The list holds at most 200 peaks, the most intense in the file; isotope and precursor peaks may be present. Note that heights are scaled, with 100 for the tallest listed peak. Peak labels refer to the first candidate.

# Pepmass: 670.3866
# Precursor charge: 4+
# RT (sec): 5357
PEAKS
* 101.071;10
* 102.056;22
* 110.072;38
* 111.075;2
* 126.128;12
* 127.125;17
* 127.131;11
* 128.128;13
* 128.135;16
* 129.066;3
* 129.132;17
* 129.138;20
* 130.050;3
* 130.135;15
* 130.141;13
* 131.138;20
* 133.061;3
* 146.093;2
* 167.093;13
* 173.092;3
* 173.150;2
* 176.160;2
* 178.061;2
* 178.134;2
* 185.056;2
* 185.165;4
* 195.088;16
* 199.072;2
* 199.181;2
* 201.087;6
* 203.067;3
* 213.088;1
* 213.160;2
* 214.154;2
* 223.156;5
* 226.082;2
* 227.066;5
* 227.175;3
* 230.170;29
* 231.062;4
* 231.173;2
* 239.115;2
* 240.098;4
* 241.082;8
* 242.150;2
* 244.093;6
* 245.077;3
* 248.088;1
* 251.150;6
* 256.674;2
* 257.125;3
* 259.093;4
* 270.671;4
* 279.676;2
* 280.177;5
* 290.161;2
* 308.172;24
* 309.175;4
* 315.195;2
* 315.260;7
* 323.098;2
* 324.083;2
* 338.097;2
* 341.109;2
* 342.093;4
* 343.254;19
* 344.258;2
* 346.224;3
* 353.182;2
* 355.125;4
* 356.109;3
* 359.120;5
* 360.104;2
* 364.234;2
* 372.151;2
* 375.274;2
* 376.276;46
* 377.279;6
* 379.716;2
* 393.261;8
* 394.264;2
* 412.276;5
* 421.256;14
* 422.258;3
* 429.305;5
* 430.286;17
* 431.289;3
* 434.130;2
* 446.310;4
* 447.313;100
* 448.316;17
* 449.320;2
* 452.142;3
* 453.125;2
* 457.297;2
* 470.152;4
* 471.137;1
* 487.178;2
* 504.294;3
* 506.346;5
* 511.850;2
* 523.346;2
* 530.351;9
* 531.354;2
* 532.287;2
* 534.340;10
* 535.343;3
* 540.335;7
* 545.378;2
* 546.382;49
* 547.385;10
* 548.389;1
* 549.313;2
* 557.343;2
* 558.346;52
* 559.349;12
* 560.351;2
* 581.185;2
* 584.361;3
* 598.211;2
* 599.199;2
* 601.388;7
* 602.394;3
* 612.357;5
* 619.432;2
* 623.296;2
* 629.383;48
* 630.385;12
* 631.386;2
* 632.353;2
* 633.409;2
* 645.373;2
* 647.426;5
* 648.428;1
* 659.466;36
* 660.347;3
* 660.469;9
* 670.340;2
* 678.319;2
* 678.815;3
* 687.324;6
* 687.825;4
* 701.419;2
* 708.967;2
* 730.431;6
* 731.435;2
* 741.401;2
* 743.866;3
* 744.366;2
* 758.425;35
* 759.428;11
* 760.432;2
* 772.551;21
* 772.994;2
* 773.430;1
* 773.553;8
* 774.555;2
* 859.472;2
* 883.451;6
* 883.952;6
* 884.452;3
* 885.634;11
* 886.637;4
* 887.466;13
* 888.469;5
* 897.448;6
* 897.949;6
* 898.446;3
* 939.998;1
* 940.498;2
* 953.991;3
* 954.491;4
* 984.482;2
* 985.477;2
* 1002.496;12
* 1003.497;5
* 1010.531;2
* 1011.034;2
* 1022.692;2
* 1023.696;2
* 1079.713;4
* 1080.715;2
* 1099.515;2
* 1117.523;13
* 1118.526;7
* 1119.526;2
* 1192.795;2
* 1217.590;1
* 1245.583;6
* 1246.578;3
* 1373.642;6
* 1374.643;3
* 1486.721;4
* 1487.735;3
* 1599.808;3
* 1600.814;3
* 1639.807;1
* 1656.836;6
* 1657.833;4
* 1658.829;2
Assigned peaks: 376.276 y(1) +K[TMT6plex], 447.313 y(2) +A, 546.382 y(3) +V, 659.466 y(4) +L, 772.551 y(5) +L, 885.634 y(6) +L, 1022.692 y(7) +H, 511.850 y(7)++, 1079.713 y(8) +G, 1192.795 y(9) +L, 343.254 b(1) +[TMT6plex]-I, 430.286 b(2) +S, 558.346 b(3) +Q, 629.383 b(4) +A, 758.425 b(5) +E, 887.466 b(6) +E, 1002.496 b(7) +D, 1117.523 b(8) +D, 1245.583 b(9) +Q, 1373.642 b(10) +Q, 1486.721 b(11) +L, 1599.808 b(12) +L, 1656.836 b(13) +G, 897.448 b(14)++ +H, 953.991 b(15)++ +L, 1010.531 b(16)++ +L, 429.305 y(2)-H2O, 708.967 y(11)-NH3++, 772.994 y(12)-NH3++, 412.276 b(2)-H2O, 540.335 b(3)-H2O, 612.357 b(4)-NH3, 741.401 b(5)-NH3, 984.482 b(7)-H2O, 1099.515 b(8)-H2O, 1639.807 b(13)-NH3, 315.260 a(1), 530.351 a(3), 601.388 a(4), 730.431 a(5), 859.472 a(6), 1217.590 a(9), 167.093 int(GH-CO), 173.092 int(AE-CO), 185.165 int(LV-CO), 195.088 int(GH), 199.181 int(LL-CO), 201.087 int(AE), 203.067 int(DD-CO), 213.160 int(LV), 214.154 int(QL-CO), 223.156 int(HL-CO), 227.066 int(ED-H2O), 227.175 int(LL), 231.062 int(DD), 241.082 int(EE-H2O), 242.150 int(QL), 244.093 int(DQ), 245.077 int(ED), 251.150 int(HL), 257.125 int(QQ), 259.093 int(EE), 308.172 int(LGH), 342.093 int(EDD-H2O), 359.120 int(DDQ), 360.104 int(EDD), 364.234 int(HLL), 372.151 int(DQQ), 421.256 int(LLGH), 487.178 int(DDQQ), 101.071 immonium Q, 102.056 immonium E, 110.072 immonium H, 230.170 cleaved tag, 126.128 reporter ion, 127.125 reporter ion, 127.131 reporter ion, 128.128 reporter ion, 128.135 reporter ion, 129.132 reporter ion, 129.138 reporter ion, 130.135 reporter ion, 130.141 reporter ion, 131.138 reporter ion, 111.075 immonium H isotope, 231.173 cleaved tag isotope, 309.175 int(LGH) isotope, 344.258 b(1) isotope, 377.279 y(1) isotope, 422.258 int(LLGH) isotope, 431.289 b(2) isotope, 448.316 y(2) isotope, 449.320 y(2) 2nd isotope, 531.354 a(3) isotope, 547.385 y(3) isotope, 548.389 y(3) 2nd isotope, 559.349 b(3) isotope, 560.351 b(3) 2nd isotope, 602.394 a(4) isotope, 630.385 b(4) isotope, 631.386 b(4) 2nd isotope, 660.469 y(4) isotope, 731.435 a(5) isotope, 759.428 b(5) isotope, 760.432 b(5) 2nd isotope, 773.553 y(5) isotope, 774.555 y(5) 2nd isotope, 886.637 y(6) isotope, 888.469 b(6) isotope, 897.949 b(14)++ isotope, 898.446 b(14)++ 2nd isotope, 954.491 b(15)++ isotope, 985.477 b(7)-H2O isotope, 1003.497 b(7) isotope, 1011.034 b(16)++ isotope, 1023.696 y(7) isotope, 1080.715 y(8) isotope, 1118.526 b(8) isotope, 1119.526 b(8) 2nd isotope, 1246.578 b(9) isotope, 1374.643 b(10) isotope, 1487.735 b(11) isotope, 1600.814 b(12) isotope, 1657.833 b(13) isotope, 1658.829 b(13) 2nd isotope
Sequence: [TMT6plex]-ISQAEEDDQQLLGHLLLVAK[TMT6plex]
Confidence in the match: confident
Runners-up: n/a
Elemental formula: C113[13C]8H202N28[15N]2O37
Mass error: +4.4 ppm
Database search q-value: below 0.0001
From protein: Adenosine 5'-monophosphoramidase HINT2 (Hint2, Q9D0S9)
Protein positions: 100-119
Species: Mus musculus

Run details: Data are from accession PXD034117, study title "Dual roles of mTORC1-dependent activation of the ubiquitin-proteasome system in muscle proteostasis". Sample source (organism): Mus musculus. Sample conditions: material: skeletal muscle. Enzyme used for proteolysis: trypsin. Acquisition was done on Q Exactive HF.